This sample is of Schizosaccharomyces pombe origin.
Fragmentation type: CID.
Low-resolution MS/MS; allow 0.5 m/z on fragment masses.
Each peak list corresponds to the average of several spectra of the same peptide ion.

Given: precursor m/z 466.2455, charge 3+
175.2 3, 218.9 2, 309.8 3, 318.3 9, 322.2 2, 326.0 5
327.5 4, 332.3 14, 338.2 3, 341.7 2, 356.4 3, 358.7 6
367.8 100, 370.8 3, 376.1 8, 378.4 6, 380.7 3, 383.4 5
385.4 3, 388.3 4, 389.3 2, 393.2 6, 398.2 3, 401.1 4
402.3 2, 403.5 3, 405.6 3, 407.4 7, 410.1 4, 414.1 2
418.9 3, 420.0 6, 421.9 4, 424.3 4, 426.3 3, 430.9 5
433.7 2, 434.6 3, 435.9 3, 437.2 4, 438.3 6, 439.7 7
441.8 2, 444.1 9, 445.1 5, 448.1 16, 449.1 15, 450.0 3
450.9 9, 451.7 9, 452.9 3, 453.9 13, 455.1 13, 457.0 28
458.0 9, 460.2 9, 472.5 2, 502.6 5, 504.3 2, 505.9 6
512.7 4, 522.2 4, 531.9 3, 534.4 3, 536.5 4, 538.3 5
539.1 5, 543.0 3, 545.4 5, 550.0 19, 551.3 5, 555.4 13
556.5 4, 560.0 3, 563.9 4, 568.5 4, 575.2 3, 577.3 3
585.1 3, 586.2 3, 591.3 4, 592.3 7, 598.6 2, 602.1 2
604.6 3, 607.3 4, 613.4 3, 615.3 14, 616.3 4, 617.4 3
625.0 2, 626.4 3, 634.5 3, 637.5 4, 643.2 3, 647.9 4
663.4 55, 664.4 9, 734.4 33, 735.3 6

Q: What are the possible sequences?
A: AHIDILPDEAFR
Est. probability: 0.99
Close rivals: none

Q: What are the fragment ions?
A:
175.2,y_1+
393.2,y_3+
734.4,y_6+
367.8,y_6++
437.2,b_4+
332.3,b_6++
663.4,b_6+ or y_11++
735.3,y_6+ 13C

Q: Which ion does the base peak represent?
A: Assignment for m/z 367.8: y_6++, i.e. the last 6 residues (PDEAFR), charge 2+.

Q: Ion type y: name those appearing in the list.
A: y1, y3 and y6.

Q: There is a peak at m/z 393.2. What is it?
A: For m/z 393.2, the assignment is y_3+: the last 3 residues (AFR), charge 1+.